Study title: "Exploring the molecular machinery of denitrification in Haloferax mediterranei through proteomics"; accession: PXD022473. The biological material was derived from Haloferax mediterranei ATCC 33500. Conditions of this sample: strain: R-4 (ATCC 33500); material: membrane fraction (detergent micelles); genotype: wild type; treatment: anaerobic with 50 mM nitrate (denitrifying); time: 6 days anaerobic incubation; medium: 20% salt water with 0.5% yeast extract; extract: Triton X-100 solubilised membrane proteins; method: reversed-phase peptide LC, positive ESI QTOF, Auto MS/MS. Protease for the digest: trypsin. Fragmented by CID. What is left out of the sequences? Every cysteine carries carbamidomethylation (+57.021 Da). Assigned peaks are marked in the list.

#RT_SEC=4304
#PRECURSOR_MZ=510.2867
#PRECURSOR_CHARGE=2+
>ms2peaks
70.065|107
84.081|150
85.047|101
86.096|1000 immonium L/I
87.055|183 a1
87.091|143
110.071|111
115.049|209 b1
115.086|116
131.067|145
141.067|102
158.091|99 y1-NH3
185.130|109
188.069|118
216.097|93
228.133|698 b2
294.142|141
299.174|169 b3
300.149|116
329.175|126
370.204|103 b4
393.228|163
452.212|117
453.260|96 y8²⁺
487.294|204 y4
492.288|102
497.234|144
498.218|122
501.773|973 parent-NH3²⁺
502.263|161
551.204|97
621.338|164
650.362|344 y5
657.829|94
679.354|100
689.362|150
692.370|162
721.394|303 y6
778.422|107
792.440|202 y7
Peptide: [Carbamyl]-ALAAYAQLR
How sure: probable
Monoisotopic mass: 1018.5560 Da | Precursor mass error: +2.8 ppm | Intensity explained: 58% | Backbone bonds with an ion: 5 of 8 | Order not fixed by the main ion series: A6-R9